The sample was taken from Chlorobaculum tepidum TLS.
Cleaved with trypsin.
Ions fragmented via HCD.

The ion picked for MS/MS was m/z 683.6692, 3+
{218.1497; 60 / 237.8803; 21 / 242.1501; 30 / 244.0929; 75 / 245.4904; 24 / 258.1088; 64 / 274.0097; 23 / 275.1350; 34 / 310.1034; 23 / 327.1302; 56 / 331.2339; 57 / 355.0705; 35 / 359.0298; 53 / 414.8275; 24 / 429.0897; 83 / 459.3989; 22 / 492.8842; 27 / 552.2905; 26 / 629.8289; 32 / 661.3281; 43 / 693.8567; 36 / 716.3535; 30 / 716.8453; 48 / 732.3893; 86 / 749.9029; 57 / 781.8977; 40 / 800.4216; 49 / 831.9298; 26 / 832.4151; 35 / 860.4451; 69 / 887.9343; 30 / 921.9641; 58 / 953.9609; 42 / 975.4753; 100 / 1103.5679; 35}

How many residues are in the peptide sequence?
It contains 19 residues.

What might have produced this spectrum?
AADQTLQAM[+15.9949]KN[+0.9840]QSNAELAK, probability 98%

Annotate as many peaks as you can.
975.48 [y9], 732.39 [y7], 244.09 [int. DQ], 860.45 [y8], 258.11 [b3], 218.15 [y2], 921.96 [y17-CH4SO^2], 331.23 [y3], 800.42 [y15-CH4SO^2], 716.85 [y13-NH3^2], 661.33 [y12^2], 953.96 [y17^2], 781.90 [y14^2], 1103.57 [y10], 832.42 [y15^2], 242.15 [int. LQ], 887.93 [y16-NH3^2], 716.35 [y13-H2O^2], 552.29 [y10^2]

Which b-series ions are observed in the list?
b3.